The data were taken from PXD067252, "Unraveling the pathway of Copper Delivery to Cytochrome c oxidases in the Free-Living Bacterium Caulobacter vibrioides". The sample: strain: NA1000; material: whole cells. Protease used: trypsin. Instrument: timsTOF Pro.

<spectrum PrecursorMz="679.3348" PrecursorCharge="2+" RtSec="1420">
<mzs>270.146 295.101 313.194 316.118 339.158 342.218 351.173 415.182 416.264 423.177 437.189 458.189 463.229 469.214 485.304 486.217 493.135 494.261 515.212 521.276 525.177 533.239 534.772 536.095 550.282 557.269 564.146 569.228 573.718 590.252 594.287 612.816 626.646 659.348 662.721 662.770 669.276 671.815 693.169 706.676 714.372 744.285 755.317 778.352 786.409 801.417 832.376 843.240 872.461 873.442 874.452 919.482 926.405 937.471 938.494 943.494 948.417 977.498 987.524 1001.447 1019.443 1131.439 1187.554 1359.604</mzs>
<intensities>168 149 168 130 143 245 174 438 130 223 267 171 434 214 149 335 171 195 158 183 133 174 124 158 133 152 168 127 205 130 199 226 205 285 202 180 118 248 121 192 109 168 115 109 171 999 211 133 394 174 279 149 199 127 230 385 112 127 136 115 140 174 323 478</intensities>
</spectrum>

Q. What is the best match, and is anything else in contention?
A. AVDEAAAADQLQR
P(correct): 0.90

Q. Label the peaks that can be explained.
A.
- b4, 415.182
- y3, 416.264
- b5, 486.217
- y11++, 594.287
- y5, 659.348
- y7, 801.417
- y8, 872.461
- y9, 943.494
- y11, 1187.554